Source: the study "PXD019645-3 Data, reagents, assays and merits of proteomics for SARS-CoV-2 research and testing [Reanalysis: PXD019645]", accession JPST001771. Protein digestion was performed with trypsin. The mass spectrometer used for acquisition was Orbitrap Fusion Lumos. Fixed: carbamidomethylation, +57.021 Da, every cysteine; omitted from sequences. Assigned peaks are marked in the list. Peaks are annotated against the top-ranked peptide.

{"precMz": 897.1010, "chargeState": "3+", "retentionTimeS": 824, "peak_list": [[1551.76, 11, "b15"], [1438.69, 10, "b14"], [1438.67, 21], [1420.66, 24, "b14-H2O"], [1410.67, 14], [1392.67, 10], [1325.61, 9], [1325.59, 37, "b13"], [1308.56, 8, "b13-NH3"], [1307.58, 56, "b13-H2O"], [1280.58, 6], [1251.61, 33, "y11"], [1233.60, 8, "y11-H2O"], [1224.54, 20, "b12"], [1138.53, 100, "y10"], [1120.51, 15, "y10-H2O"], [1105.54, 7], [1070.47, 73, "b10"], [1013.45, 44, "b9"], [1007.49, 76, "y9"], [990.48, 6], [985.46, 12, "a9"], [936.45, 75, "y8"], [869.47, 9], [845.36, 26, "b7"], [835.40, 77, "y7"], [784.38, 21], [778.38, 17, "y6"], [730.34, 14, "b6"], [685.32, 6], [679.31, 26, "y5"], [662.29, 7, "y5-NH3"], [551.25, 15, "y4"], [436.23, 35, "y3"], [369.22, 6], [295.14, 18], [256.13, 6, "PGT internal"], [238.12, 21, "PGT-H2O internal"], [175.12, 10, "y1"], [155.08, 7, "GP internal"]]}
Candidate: DSEELRDPAGPGTLIMATGVQDFNR
Probability correct: 99%
Molecular formula: C113H181N33O41S; Precursor error: -0.1 ppm; Explained intensity: 86%; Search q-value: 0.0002; Observed mass: 2688.281 Da; Order not fixed by the main ion series: D1-R6, P8-A9, P11-G12, F23-N24